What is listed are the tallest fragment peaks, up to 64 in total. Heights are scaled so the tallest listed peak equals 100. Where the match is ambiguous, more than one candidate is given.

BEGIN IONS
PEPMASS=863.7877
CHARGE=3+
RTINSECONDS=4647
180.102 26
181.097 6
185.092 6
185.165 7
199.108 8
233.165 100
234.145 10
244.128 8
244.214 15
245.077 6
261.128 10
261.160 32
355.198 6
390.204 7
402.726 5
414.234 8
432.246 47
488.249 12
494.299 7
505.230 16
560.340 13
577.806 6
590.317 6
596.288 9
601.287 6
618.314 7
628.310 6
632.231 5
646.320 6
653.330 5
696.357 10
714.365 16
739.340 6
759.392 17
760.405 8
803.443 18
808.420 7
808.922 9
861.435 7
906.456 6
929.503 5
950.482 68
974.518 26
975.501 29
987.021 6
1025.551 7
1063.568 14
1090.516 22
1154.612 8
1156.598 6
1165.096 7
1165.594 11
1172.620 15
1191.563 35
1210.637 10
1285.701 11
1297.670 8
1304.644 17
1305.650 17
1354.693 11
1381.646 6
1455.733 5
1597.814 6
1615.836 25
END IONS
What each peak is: 234.145 is y2; 432.246 is y4; 560.340 is y5; 803.443 is y7; 488.249 is y9 2+; 1090.516 is y10; 1191.563 is y11; 596.288 is y11 2+; 1304.644 is y12; 1615.836 is y15; 808.420 is y15 2+; 1165.096 is y21 2+; 261.160 is b2; 390.204 is b3; 505.230 is b4; 618.314 is b5; 861.435 is b7; 974.518 is b8; 1172.620 is b10; 1285.701 is b11; 414.234 is y4-H2O; 1156.598 is y21-NH3 2+; 1154.612 is b10-H2O; 577.806 is b10-H2O 2+; 233.165 is a2; 590.317 is a5; 181.097 is int PT-H2O; 199.108 is int PT; 244.128 is int DK; 245.077 is int ED; 808.922 is y15 2+ M+1; 1165.594 is y21 2+ M+1; 1305.650 is y12 M+1
Top candidate: FIEDIDKLPTILTDGDGWKPTSK - very strong
PTMs: none
Explained intensity: 61%
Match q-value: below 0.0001
Protein match: Fe-hydrogenase, putative (EHI_005060, A0A8U0WQ60)

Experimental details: Origin (species): Entamoeba histolytica HM-1:IMSS. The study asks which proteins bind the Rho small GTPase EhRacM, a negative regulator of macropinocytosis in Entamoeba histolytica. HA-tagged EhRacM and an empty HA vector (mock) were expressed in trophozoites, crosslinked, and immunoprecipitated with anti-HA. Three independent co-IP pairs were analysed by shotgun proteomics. Sample conditions: strain: HM-1:IMSS; material: trophozoites; genotype: HA-EhRacM overexpression; treatment: DSP crosslinking; medium: BIS medium; extract: anti-HA co-immunoprecipitation eluate. The protease used was trypsin. MS used: Orbitrap Fusion Lumos.